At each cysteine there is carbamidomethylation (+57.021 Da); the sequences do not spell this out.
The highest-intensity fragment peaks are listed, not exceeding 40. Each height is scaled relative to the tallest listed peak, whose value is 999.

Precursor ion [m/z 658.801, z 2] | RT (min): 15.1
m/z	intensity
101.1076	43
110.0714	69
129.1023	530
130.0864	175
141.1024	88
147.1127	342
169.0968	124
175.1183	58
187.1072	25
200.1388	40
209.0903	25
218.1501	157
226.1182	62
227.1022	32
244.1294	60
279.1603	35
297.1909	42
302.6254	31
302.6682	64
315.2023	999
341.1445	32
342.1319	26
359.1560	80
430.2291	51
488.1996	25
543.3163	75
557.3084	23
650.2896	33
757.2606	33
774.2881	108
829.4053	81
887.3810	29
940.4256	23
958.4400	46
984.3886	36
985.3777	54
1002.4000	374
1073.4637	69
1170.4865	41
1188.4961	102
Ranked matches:
1. KDDEGNDLDPAK (99%)
Formula: C53H85N15O24
Theoretical neutral mass: 1315.5892 Da
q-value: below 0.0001
From protein: Heterolocus tagous nuclear ribonucleoprotein k (EmuJ_000156500, A0A087VZJ6)
Organism: Echinococcus multilocularis
Neutral mass: 1315.587 Da
Assigned peaks:
101.1076	43	a1
110.0714	69	?
129.1023	530	y1-H2O
130.0864	175	y1-NH3
141.1024	88	PA-CO internal
147.1127	342	y1
169.0968	124	PA internal
175.1183	58	?
187.1072	25	?
200.1388	40	y2-H2O
209.0903	25	?
218.1501	157	y2
226.1182	62	b2-H2O
227.1022	32	b2-NH3
244.1294	60	b2
279.1603	35	?
297.1909	42	y3-H2O
302.6254	31	?
302.6682	64	?
315.2023	999	y3
341.1445	32	b3-H2O
342.1319	26	b3-NH3
359.1560	80	b3
430.2291	51	y4
488.1996	25	b4
543.3163	75	y5
557.3084	23	?
650.2896	33	parent-NH3++
757.2606	33	b7-NH3
774.2881	108	b7
829.4053	81	y8
887.3810	29	b8
940.4256	23	y9-H2O
958.4400	46	y9
984.3886	36	b9-H2O
985.3777	54	b9-NH3
1002.4000	374	b9
1073.4637	69	y10
1170.4865	41	b11
1188.4961	102	y11

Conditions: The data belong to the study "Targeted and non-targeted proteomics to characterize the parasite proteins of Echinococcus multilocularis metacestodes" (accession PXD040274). Species of origin: Echinococcus multilocularis. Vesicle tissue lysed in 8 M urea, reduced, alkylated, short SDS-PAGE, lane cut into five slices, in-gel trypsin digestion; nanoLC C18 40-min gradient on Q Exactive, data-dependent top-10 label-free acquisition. Recorded for this sample: material: metacestode vesicle tissue; method: nanoLC C18, Q Exactive, data-dependent label-free. Protein cleavage by trypsin. The fragments were produced by HCD.